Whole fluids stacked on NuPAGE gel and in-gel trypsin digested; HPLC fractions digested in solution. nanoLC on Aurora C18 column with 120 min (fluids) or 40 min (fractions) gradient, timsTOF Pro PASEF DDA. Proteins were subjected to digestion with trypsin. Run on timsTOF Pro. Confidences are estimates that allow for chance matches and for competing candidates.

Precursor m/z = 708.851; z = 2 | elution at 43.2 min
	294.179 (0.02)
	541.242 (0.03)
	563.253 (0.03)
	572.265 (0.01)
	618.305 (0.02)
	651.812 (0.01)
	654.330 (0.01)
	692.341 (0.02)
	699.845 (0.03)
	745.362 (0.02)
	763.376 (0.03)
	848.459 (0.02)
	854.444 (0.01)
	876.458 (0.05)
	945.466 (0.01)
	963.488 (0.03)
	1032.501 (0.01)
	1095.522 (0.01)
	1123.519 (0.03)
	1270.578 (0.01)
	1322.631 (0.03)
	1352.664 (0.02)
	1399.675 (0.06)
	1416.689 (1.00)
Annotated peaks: {"y2": 294.179, "y4": 541.242, "b5": 563.253, "y5": 654.330, "p-H2O++": 699.845, "b7-H2O": 745.362, "b7": 763.376, "a8": 848.459, "y7": 854.444, "b8": 876.458, "b9-H2O": 945.466, "b9": 963.488, "y10-H2O": 1095.522, "b10": 1123.519, "b11": 1270.578, "p": 1416.689}
Best hit: RFGSDVTISC(cam)FK
Confidence: 0.99
Mods: carbamidomethylation on C10
Chemical formula: C62H97N17O19S
Monoisotopic mass: 1415.6867 Da
Bond coverage: 6 of 11
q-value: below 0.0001
Precursor neutral mass: 1415.687 Da